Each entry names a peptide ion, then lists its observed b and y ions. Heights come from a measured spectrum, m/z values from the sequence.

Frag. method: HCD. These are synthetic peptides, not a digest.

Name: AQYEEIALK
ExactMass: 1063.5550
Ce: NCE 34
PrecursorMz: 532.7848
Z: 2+
peaks:
  - peak_mz: 147.113
    RelativeIntensity: 279
    ann: "y1"
  - peak_mz: 200.103
    RelativeIntensity: 1000
    ann: "b2"
  - peak_mz: 260.197
    RelativeIntensity: 282
    ann: "y2"
  - peak_mz: 331.234
    RelativeIntensity: 529
    ann: "y3"
  - peak_mz: 363.166
    RelativeIntensity: 42
    ann: "b3"
  - peak_mz: 433.237
    RelativeIntensity: 13
    ann: "y7^2+"
  - peak_mz: 444.318
    RelativeIntensity: 243
    ann: "y4"
  - peak_mz: 492.209
    RelativeIntensity: 8
    ann: "b4"
  - peak_mz: 573.361
    RelativeIntensity: 200
    ann: "y5"
  - peak_mz: 621.251
    RelativeIntensity: 4
    ann: "b5"
  - peak_mz: 702.403
    RelativeIntensity: 249
    ann: "y6"
  - peak_mz: 734.336
    RelativeIntensity: 5
    ann: "b6"
  - peak_mz: 805.373
    RelativeIntensity: 1
    ann: "b7"
  - peak_mz: 865.467
    RelativeIntensity: 685
    ann: "y7"
  - peak_mz: 993.525
    RelativeIntensity: 5
    ann: "y8"

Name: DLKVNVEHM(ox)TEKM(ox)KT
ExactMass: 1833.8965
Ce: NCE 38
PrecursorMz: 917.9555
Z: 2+
peaks:
  - peak_mz: 229.118
    RelativeIntensity: 226
    ann: "b2"
  - peak_mz: 248.160
    RelativeIntensity: 478
    ann: "y2"
  - peak_mz: 357.213
    RelativeIntensity: 291
    ann: "b3"
  - peak_mz: 395.196
    RelativeIntensity: 242
    ann: "y3"
  - peak_mz: 456.282
    RelativeIntensity: 1000
    ann: "b4"
  - peak_mz: 523.291
    RelativeIntensity: 154
    ann: "y4"
  - peak_mz: 570.325
    RelativeIntensity: 465
    ann: "b5"
  - peak_mz: 669.393
    RelativeIntensity: 222
    ann: "b6"
  - peak_mz: 858.426
    RelativeIntensity: 80
    ann: "b14^2+"
  - peak_mz: 935.495
    RelativeIntensity: 239
    ann: "b8"

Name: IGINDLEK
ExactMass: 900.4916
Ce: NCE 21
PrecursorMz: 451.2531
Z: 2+
peaks:
  - peak_mz: 147.113
    RelativeIntensity: 28
    ann: "y1"
  - peak_mz: 171.113
    RelativeIntensity: 118
    ann: "b2"
  - peak_mz: 284.197
    RelativeIntensity: 249
    ann: "b3"
  - peak_mz: 309.658
    RelativeIntensity: 171
    ann: "y5^2+"
  - peak_mz: 366.200
    RelativeIntensity: 214
    ann: "y6^2+"
  - peak_mz: 618.309
    RelativeIntensity: 1000
    ann: "y5"
  - peak_mz: 731.393
    RelativeIntensity: 79
    ann: "y6"
  - peak_mz: 788.415
    RelativeIntensity: 204
    ann: "y7"

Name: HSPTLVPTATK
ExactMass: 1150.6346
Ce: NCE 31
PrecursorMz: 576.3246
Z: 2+
peaks:
  - peak_mz: 147.113
    RelativeIntensity: 67
    ann: "y1"
  - peak_mz: 225.098
    RelativeIntensity: 1000
    ann: "b2"
  - peak_mz: 248.160
    RelativeIntensity: 98
    ann: "y2"
  - peak_mz: 318.179
    RelativeIntensity: 6
    ann: "b6^2+"
  - peak_mz: 319.198
    RelativeIntensity: 42
    ann: "y3"
  - peak_mz: 322.151
    RelativeIntensity: 2
    ann: "b3"
  - peak_mz: 366.706
    RelativeIntensity: 2
    ann: "b7^2+"
  - peak_mz: 417.229
    RelativeIntensity: 2
    ann: "b8^2+"
  - peak_mz: 420.245
    RelativeIntensity: 20
    ann: "y4"
  - peak_mz: 423.199
    RelativeIntensity: 9
    ann: "b4"
  - peak_mz: 464.279
    RelativeIntensity: 43
    ann: "y9^2+"
  - peak_mz: 503.272
    RelativeIntensity: 2
    ann: "b10^2+"
  - peak_mz: 507.795
    RelativeIntensity: 17
    ann: "y10^2+"
  - peak_mz: 517.298
    RelativeIntensity: 650
    ann: "y5"
  - peak_mz: 536.283
    RelativeIntensity: 30
    ann: "b5"
  - peak_mz: 616.366
    RelativeIntensity: 82
    ann: "y6"
  - peak_mz: 635.351
    RelativeIntensity: 108
    ann: "b6"
  - peak_mz: 729.451
    RelativeIntensity: 45
    ann: "y7"
  - peak_mz: 830.498
    RelativeIntensity: 47
    ann: "y8"
  - peak_mz: 833.452
    RelativeIntensity: 9
    ann: "b8"
  - peak_mz: 904.489
    RelativeIntensity: 20
    ann: "b9"
  - peak_mz: 927.551
    RelativeIntensity: 639
    ann: "y9"
  - peak_mz: 1005.536
    RelativeIntensity: 10
    ann: "b10"
  - peak_mz: 1014.583
    RelativeIntensity: 113
    ann: "y10"

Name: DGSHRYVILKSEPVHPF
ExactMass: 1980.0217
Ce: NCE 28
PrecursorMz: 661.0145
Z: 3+
peaks:
  - peak_mz: 166.086
    RelativeIntensity: 216
    ann: "y1"
  - peak_mz: 263.139
    RelativeIntensity: 1000
    ann: "y2"
  - peak_mz: 400.198
    RelativeIntensity: 56
    ann: "y3"
  - peak_mz: 408.193
    RelativeIntensity: 164
    ann: "b7^2+"
  - peak_mz: 464.735
    RelativeIntensity: 205
    ann: "b8^2+"
  - peak_mz: 470.748
    RelativeIntensity: 67
    ann: "y8^2+"
  - peak_mz: 499.266
    RelativeIntensity: 31
    ann: "y4"
  - peak_mz: 521.277
    RelativeIntensity: 139
    ann: "b9^2+"
  - peak_mz: 527.290
    RelativeIntensity: 48
    ann: "y9^2+"
  - peak_mz: 585.325
    RelativeIntensity: 117
    ann: "b10^2+"
  - peak_mz: 596.319
    RelativeIntensity: 113
    ann: "y5"
  - peak_mz: 628.841
    RelativeIntensity: 98
    ann: "b11^2+"
  - peak_mz: 693.362
    RelativeIntensity: 80
    ann: "b12^2+"
  - peak_mz: 791.423
    RelativeIntensity: 175
    ann: "b14^2+"
  - peak_mz: 812.394
    RelativeIntensity: 247
    ann: "y7"
  - peak_mz: 815.379
    RelativeIntensity: 98
    ann: "b7"
  - peak_mz: 859.952
    RelativeIntensity: 937
    ann: "b15^2+"
  - peak_mz: 908.479
    RelativeIntensity: 34
    ann: "b16^2+"
  - peak_mz: 928.464
    RelativeIntensity: 152
    ann: "b8"
  - peak_mz: 940.489
    RelativeIntensity: 96
    ann: "y8"
  - peak_mz: 1041.548
    RelativeIntensity: 145
    ann: "b9"
  - peak_mz: 1053.573
    RelativeIntensity: 41
    ann: "y9"

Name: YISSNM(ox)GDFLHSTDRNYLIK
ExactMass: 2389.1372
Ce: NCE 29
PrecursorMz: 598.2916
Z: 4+
peaks:
  - peak_mz: 147.113
    RelativeIntensity: 398
    ann: "y1"
  - peak_mz: 187.144
    RelativeIntensity: 32
    ann: "y3^2+"
  - peak_mz: 260.197
    RelativeIntensity: 155
    ann: "y2"
  - peak_mz: 277.155
    RelativeIntensity: 540
    ann: "b2"
  - peak_mz: 364.187
    RelativeIntensity: 80
    ann: "b3"
  - peak_mz: 403.748
    RelativeIntensity: 84
    ann: "y6^2+"
  - peak_mz: 416.223
    RelativeIntensity: 54
    ann: "y10^3+"
  - peak_mz: 502.940
    RelativeIntensity: 56
    ann: "y12^3+"
  - peak_mz: 511.785
    RelativeIntensity: 33
    ann: "y8^2+"
  - peak_mz: 555.301
    RelativeIntensity: 193
    ann: "y9^2+"
  - peak_mz: 560.290
    RelativeIntensity: 77
    ann: "y14^3+"
  - peak_mz: 609.302
    RelativeIntensity: 177
    ann: "y15^3+"
  - peak_mz: 623.831
    RelativeIntensity: 359
    ann: "y10^2+"
  - peak_mz: 647.316
    RelativeIntensity: 418
    ann: "y16^3+"
  - peak_mz: 676.327
    RelativeIntensity: 288
    ann: "y17^3+"
  - peak_mz: 680.373
    RelativeIntensity: 151
    ann: "y11^2+"
  - peak_mz: 705.337
    RelativeIntensity: 755
    ann: "y18^3+"
  - peak_mz: 743.032
    RelativeIntensity: 103
    ann: "y19^3+"
  - peak_mz: 753.907
    RelativeIntensity: 375
    ann: "y12^2+"
  - peak_mz: 811.420
    RelativeIntensity: 197
    ann: "y13^2+"
  - peak_mz: 839.931
    RelativeIntensity: 1000
    ann: "y14^2+"
  - peak_mz: 913.449
    RelativeIntensity: 306
    ann: "y15^2+"
  - peak_mz: 927.907
    RelativeIntensity: 106
    ann: "b16^2+"
  - peak_mz: 970.470
    RelativeIntensity: 216
    ann: "y16^2+"
  - peak_mz: 1022.563
    RelativeIntensity: 41
    ann: "y8"
  - peak_mz: 1057.502
    RelativeIntensity: 51
    ann: "y18^2+"
  - peak_mz: 1109.595
    RelativeIntensity: 52
    ann: "y9"

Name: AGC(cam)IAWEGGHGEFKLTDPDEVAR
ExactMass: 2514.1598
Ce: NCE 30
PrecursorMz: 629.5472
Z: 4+
peaks:
  - peak_mz: 129.066
    RelativeIntensity: 184
    ann: "b2"
  - peak_mz: 175.119
    RelativeIntensity: 253
    ann: "y1"
  - peak_mz: 289.096
    RelativeIntensity: 754
    ann: "b3"
  - peak_mz: 343.677
    RelativeIntensity: 250
    ann: "y6^2+"
  - peak_mz: 402.181
    RelativeIntensity: 186
    ann: "b4"
  - peak_mz: 474.267
    RelativeIntensity: 117
    ann: "y4"
  - peak_mz: 576.616
    RelativeIntensity: 112
    ann: "y16^3+"
  - peak_mz: 619.631
    RelativeIntensity: 130
    ann: "y17^3+"
  - peak_mz: 645.838
    RelativeIntensity: 107
    ann: "y11^2+"
  - peak_mz: 681.657
    RelativeIntensity: 390
    ann: "y18^3+"
  - peak_mz: 686.347
    RelativeIntensity: 1000
    ann: "y6"
  - peak_mz: 705.336
    RelativeIntensity: 805
    ann: "y19^3+"
  - peak_mz: 710.359
    RelativeIntensity: 269
    ann: "y12^2+"
  - peak_mz: 738.870
    RelativeIntensity: 136
    ann: "y13^2+"
  - peak_mz: 743.031
    RelativeIntensity: 349
    ann: "y20^3+"
  - peak_mz: 801.374
    RelativeIntensity: 327
    ann: "y7"
  - peak_mz: 864.421
    RelativeIntensity: 347
    ann: "y16^2+"
  - peak_mz: 902.421
    RelativeIntensity: 299
    ann: "y8"
  - peak_mz: 928.942
    RelativeIntensity: 368
    ann: "y17^2+"
  - peak_mz: 1015.505
    RelativeIntensity: 239
    ann: "y9"
  - peak_mz: 1021.982
    RelativeIntensity: 135
    ann: "y18^2+"
  - peak_mz: 1057.500
    RelativeIntensity: 195
    ann: "y19^2+"

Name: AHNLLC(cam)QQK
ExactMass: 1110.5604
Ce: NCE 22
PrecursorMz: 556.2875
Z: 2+
peaks:
  - peak_mz: 147.113
    RelativeIntensity: 79
    ann: "y1"
  - peak_mz: 209.103
    RelativeIntensity: 1000
    ann: "b2"
  - peak_mz: 275.171
    RelativeIntensity: 34
    ann: "y2"
  - peak_mz: 323.146
    RelativeIntensity: 196
    ann: "b3"
  - peak_mz: 403.230
    RelativeIntensity: 44
    ann: "y3"
  - peak_mz: 419.205
    RelativeIntensity: 10
    ann: "b7^2+"
  - peak_mz: 436.230
    RelativeIntensity: 199
    ann: "b4"
  - peak_mz: 483.235
    RelativeIntensity: 10
    ann: "b8^2+"
  - peak_mz: 520.769
    RelativeIntensity: 360
    ann: "y8^2+"
  - peak_mz: 549.314
    RelativeIntensity: 176
    ann: "b5"
  - peak_mz: 563.261
    RelativeIntensity: 218
    ann: "y4"
  - peak_mz: 676.345
    RelativeIntensity: 225
    ann: "y5"
  - peak_mz: 709.345
    RelativeIntensity: 61
    ann: "b6"
  - peak_mz: 789.429
    RelativeIntensity: 213
    ann: "y6"
  - peak_mz: 837.404
    RelativeIntensity: 47
    ann: "b7"
  - peak_mz: 903.472
    RelativeIntensity: 893
    ann: "y7"
  - peak_mz: 965.462
    RelativeIntensity: 67
    ann: "b8"

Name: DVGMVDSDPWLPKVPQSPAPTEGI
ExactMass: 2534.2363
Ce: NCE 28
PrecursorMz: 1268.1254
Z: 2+
peaks:
  - peak_mz: 132.102
    RelativeIntensity: 23
    ann: "y1"
  - peak_mz: 189.123
    RelativeIntensity: 18
    ann: "y2"
  - peak_mz: 215.103
    RelativeIntensity: 80
    ann: "b2"
  - peak_mz: 272.124
    RelativeIntensity: 429
    ann: "b3"
  - peak_mz: 318.166
    RelativeIntensity: 57
    ann: "y3"
  - peak_mz: 403.165
    RelativeIntensity: 449
    ann: "b4"
  - peak_mz: 419.214
    RelativeIntensity: 33
    ann: "y4"
  - peak_mz: 502.233
    RelativeIntensity: 213
    ann: "b5"
  - peak_mz: 516.266
    RelativeIntensity: 1000
    ann: "y5"
  - peak_mz: 587.304
    RelativeIntensity: 67
    ann: "y6"
  - peak_mz: 617.260
    RelativeIntensity: 72
    ann: "b6"
  - peak_mz: 660.862
    RelativeIntensity: 8
    ann: "y13^2+"
  - peak_mz: 684.356
    RelativeIntensity: 436
    ann: "y7"
  - peak_mz: 704.292
    RelativeIntensity: 81
    ann: "b7"
  - peak_mz: 771.388
    RelativeIntensity: 194
    ann: "y8"
  - peak_mz: 819.319
    RelativeIntensity: 167
    ann: "b8"
  - peak_mz: 858.970
    RelativeIntensity: 11
    ann: "y16^2+"
  - peak_mz: 899.447
    RelativeIntensity: 26
    ann: "y9"
  - peak_mz: 916.372
    RelativeIntensity: 18
    ann: "b9"
  - peak_mz: 996.500
    RelativeIntensity: 663
    ann: "y10"
  - peak_mz: 1095.568
    RelativeIntensity: 78
    ann: "y11"
  - peak_mz: 1102.451
    RelativeIntensity: 120
    ann: "b10"
  - peak_mz: 1215.535
    RelativeIntensity: 268
    ann: "b11"
  - peak_mz: 1223.663
    RelativeIntensity: 22
    ann: "y12"
  - peak_mz: 1312.588
    RelativeIntensity: 8
    ann: "b12"
  - peak_mz: 1320.716
    RelativeIntensity: 981
    ann: "y13"
  - peak_mz: 1433.800
    RelativeIntensity: 106
    ann: "y14"
  - peak_mz: 1539.751
    RelativeIntensity: 138
    ann: "b14"
  - peak_mz: 1619.879
    RelativeIntensity: 20
    ann: "y15"
  - peak_mz: 1716.932
    RelativeIntensity: 163
    ann: "y16"
  - peak_mz: 1764.863
    RelativeIntensity: 22
    ann: "b16"
  - peak_mz: 1831.959
    RelativeIntensity: 9
    ann: "y17"
  - peak_mz: 1851.895
    RelativeIntensity: 18
    ann: "b17"
  - peak_mz: 1918.991
    RelativeIntensity: 9
    ann: "y18"

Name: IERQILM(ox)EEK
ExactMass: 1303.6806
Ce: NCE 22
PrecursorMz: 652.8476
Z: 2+
peaks:
  - peak_mz: 147.113
    RelativeIntensity: 572
    ann: "y1"
  - peak_mz: 276.155
    RelativeIntensity: 773
    ann: "y2"
  - peak_mz: 515.273
    RelativeIntensity: 146
    ann: "b8^2+"
  - peak_mz: 531.784
    RelativeIntensity: 1000
    ann: "y8^2+"
  - peak_mz: 552.233
    RelativeIntensity: 140
    ann: "y4"
  - peak_mz: 640.378
    RelativeIntensity: 203
    ann: "b5"
  - peak_mz: 665.317
    RelativeIntensity: 158
    ann: "y5"
  - peak_mz: 753.462
    RelativeIntensity: 246
    ann: "b6"
  - peak_mz: 900.497
    RelativeIntensity: 160
    ann: "b7"
  - peak_mz: 1029.540
    RelativeIntensity: 900
    ann: "b8"
  - peak_mz: 1158.582
    RelativeIntensity: 865
    ann: "b9"

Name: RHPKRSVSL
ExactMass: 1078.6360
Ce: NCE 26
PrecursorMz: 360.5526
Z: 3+
peaks:
  - peak_mz: 132.102
    RelativeIntensity: 318
    ann: "y1"
  - peak_mz: 147.587
    RelativeIntensity: 159
    ann: "b2^2+"
  - peak_mz: 219.134
    RelativeIntensity: 253
    ann: "y2"
  - peak_mz: 294.167
    RelativeIntensity: 417
    ann: "b2"
  - peak_mz: 345.219
    RelativeIntensity: 329
    ann: "y6^2+"
  - peak_mz: 393.745
    RelativeIntensity: 1000
    ann: "y7^2+"
  - peak_mz: 431.262
    RelativeIntensity: 192
    ann: "b7^2+"
  - peak_mz: 474.778
    RelativeIntensity: 490
    ann: "b8^2+"
  - peak_mz: 689.430
    RelativeIntensity: 219
    ann: "y6"